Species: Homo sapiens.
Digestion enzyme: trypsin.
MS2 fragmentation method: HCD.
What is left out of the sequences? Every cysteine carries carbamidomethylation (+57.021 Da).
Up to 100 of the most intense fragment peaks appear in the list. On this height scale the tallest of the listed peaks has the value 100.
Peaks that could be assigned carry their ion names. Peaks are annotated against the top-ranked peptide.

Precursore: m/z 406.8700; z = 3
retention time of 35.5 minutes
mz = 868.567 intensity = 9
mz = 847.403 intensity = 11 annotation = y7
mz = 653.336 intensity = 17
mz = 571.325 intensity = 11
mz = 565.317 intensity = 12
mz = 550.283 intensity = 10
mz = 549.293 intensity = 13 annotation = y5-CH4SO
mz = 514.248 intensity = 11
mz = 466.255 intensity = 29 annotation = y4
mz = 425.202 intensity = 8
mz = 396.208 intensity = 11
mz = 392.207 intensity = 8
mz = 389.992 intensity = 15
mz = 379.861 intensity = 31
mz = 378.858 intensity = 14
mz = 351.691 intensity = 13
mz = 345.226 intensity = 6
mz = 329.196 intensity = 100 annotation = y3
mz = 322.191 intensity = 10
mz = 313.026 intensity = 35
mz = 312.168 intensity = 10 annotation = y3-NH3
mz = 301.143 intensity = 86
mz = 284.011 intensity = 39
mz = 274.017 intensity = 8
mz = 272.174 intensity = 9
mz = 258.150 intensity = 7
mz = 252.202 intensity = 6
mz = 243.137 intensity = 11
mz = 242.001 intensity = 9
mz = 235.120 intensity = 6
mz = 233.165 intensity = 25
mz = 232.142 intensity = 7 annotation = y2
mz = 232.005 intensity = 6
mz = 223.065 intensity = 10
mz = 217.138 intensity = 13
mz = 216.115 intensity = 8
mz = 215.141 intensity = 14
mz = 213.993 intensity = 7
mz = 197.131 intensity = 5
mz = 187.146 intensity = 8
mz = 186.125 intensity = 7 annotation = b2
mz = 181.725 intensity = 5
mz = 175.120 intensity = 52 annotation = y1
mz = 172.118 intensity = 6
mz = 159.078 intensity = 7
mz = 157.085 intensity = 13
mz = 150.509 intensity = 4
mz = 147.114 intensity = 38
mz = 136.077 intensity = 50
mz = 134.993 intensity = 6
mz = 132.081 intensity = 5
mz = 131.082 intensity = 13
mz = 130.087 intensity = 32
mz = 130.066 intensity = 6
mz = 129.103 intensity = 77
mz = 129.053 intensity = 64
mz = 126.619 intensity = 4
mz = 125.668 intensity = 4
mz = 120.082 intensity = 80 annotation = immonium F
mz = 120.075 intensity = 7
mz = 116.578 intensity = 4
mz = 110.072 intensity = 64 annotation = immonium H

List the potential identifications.
KGWSFM[+15.9949]HPGR [0.99]

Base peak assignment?
Ion: y3. m/z: 329.196. Corresponds to the last 3 residues (PGR), charge 1+.

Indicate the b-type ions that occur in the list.
b2.

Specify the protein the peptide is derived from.
Procollagen-lysine,2-oxoglutarate 5-dioxygenase 2 (PLOD2, O00469), residues 704 to 713.